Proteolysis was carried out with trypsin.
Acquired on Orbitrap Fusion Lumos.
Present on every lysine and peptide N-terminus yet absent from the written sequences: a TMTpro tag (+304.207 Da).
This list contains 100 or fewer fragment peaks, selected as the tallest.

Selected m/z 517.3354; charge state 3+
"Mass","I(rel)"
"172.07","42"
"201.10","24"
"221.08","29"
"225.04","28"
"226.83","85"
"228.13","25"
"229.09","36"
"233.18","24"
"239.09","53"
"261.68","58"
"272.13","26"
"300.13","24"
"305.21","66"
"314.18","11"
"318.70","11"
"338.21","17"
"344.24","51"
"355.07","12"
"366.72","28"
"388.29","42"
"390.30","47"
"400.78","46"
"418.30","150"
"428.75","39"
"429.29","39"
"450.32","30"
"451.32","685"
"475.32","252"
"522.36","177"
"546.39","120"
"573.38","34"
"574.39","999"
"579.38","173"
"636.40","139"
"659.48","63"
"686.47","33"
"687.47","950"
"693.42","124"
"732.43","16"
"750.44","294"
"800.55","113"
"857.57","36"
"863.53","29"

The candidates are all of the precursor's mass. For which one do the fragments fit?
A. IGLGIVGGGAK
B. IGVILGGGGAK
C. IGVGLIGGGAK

Option B: IGVILGGGGAK. Matched b and y ions by option: 10 for A, 15 for B and 11 for C.

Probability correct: 99%
Peak assignments: 574.39 is b3+; 687.47 is b4+; 451.32 is y1+; 750.44 is y6+; 475.32 is b2+; 522.36 is y2+; 579.38 is y3+; 418.30 is b1+; 636.40 is y4+; 693.42 is y5+; 546.39 is a3+; 800.55 is b5+; 305.21 is tag ion; 659.48 is a4+; 261.68 is y2++; 390.30 is a1+; 172.07 is int GGG; 229.09 is int GGGG; 857.57 is b6+; 863.53 is y7+; 228.13 is int LGG; 318.70 is y4++